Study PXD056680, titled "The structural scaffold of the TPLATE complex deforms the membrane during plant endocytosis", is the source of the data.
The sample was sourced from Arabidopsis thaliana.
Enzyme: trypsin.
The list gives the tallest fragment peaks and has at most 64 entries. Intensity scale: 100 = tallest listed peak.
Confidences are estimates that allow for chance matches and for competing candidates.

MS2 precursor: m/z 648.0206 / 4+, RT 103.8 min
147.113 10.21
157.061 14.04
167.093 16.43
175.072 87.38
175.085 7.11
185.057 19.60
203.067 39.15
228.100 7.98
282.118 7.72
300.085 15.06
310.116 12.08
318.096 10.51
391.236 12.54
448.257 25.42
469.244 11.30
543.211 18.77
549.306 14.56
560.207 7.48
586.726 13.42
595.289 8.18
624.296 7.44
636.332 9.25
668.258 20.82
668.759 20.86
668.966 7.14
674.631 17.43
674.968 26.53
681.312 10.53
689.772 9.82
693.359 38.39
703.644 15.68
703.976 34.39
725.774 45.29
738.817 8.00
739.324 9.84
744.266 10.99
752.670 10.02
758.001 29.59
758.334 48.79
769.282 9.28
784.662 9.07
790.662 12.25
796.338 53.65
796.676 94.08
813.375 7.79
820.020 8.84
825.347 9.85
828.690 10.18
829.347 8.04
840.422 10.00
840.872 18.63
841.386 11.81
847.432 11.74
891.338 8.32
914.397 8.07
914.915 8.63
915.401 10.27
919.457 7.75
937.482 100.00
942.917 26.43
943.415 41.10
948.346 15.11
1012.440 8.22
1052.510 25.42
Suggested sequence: DSDYSHGFGFDDH[Carbamidomethyl]DPFGSTGPFK
Confidence: toss-up, 55%
Close rivals: DSDYSHGFGFDD[Carbamidomethyl]HDPFGSTGPFK, long shot, 30%; something else, long shot, 15%
The site of the modification is ambiguous.
Precursor neutral mass: 2588.053 Da
Ions assigned for the leading candidate: y1 (147.11) | y3 (391.24) | y4 (448.26) | y5 (549.31) | y6 (636.33) | y7 (693.36) | y8 (840.42) | y9 (937.48) | y9(2+) (469.24) | y10 (1052.51) | y12(2+) (681.31) | y15(2+) (840.87) | y16(2+) (914.40) | y17(2+) (942.92) | y18(3+) (674.63) | y19(3+) (703.64) | y20(3+) (758.00) | y21(3+) (796.34) | y22(3+) (825.35) | b2 (203.07) | b3 (318.10) | b13(2+) (769.28) | b2-H2O (185.06) | b3-H2O (300.09) | b7-H2O (744.27) | b8-H2O (891.34) | b9-H2O (948.35) | a2 (175.07) | internal SHG (282.12) | internal DH[Carbamidomethyl] (310.12) | y18(3+)+i (674.97) | y19(3+)+i (703.98) | y20(3+)+i (758.33) | y21(3+)+i (796.68) | y17(2+)+i (943.42)